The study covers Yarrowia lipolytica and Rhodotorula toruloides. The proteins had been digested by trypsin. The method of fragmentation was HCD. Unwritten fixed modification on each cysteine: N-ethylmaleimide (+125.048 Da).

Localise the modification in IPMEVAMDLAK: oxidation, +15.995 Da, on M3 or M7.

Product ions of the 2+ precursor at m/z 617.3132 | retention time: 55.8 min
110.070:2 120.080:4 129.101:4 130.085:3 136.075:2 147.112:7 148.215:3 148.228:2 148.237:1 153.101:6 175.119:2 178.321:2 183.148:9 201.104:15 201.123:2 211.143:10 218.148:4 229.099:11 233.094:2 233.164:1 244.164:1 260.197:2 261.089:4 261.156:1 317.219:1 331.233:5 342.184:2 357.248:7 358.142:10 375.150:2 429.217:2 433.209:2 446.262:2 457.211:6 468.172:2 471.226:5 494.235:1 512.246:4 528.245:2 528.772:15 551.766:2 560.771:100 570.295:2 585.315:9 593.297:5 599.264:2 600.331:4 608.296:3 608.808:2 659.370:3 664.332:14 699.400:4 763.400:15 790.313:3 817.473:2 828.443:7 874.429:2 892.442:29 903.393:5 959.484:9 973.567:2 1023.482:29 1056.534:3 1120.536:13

Ion evidence (y6 at 664.332, y7 at 763.400 and y8 at 892.442) fits M7, not M3. Answer: M7 (IPMEVAM[+15.9949]DLAK).

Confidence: very high
Peak assignments: {"560.77": "y10^2+", "1023.48": "y9", "892.44": "y8", "763.40": "y7", "201.10": "PM-CO internal", "528.77": "y10-CH4SO^2+", "664.33": "y6", "1120.54": "y10", "229.10": "PM internal", "211.14": "b2", "358.14": "PME internal", "183.15": "a2", "585.32": "precursor-CH4SO^2+", "959.48": "y9-CH4SO", "828.44": "y8-CH4SO", "147.11": "y1", "457.21": "PMEV internal", "903.39": "b8", "331.23": "y3", "593.30": "y5", "471.23": "b4", "600.33": "y6-CH4SO", "218.15": "y2", "512.25": "y9^2+", "261.09": "ME internal", "129.10": "y1-H2O", "699.40": "y7-CH4SO", "1056.53": "y10-CH4SO", "130.09": "y1-NH3", "570.30": "b5", "528.25": "PMEVA internal", "201.12": "y2-NH3", "551.77": "y10-H2O^2+", "874.43": "y8-H2O", "446.26": "y4", "342.18": "b3", "233.09": "ME-CO internal"}